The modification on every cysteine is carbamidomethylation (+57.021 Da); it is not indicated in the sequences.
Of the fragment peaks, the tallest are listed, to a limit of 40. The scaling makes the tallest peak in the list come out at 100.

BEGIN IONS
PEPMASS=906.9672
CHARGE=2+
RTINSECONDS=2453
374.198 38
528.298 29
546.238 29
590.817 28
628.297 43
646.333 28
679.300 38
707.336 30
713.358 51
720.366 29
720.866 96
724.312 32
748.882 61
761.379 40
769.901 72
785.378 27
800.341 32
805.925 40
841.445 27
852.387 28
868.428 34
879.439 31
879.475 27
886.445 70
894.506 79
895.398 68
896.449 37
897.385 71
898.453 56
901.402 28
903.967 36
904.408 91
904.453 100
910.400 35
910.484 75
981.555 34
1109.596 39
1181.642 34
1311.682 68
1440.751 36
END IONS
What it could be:
1. LISTSVHGVSQAMQVAAN	80%
2. another sequence or form	20%
Peak assignments: 374.198 -> y4; 894.506 -> b9; 981.555 -> b10; 1109.596 -> b11; 590.817 -> b12(2+); 1311.682 -> b13; 720.366 -> b14(2+); 769.901 -> b15(2+); 901.402 -> y9-H2O; 785.378 -> y16-NH3(2+); 761.379 -> b15-NH3(2+); 898.453 -> prec-NH3(2+)

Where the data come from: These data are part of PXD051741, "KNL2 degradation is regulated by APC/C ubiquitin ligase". Sampled organism(s): Arabidopsis thaliana. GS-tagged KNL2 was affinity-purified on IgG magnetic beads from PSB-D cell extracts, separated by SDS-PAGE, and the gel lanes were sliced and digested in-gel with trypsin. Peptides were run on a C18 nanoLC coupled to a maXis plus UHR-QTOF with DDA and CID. The sample: extract: IgG bead affinity purification, in-gel tryptic digest. Digestion was done with trypsin. Measurements were performed with maXis as the instrument.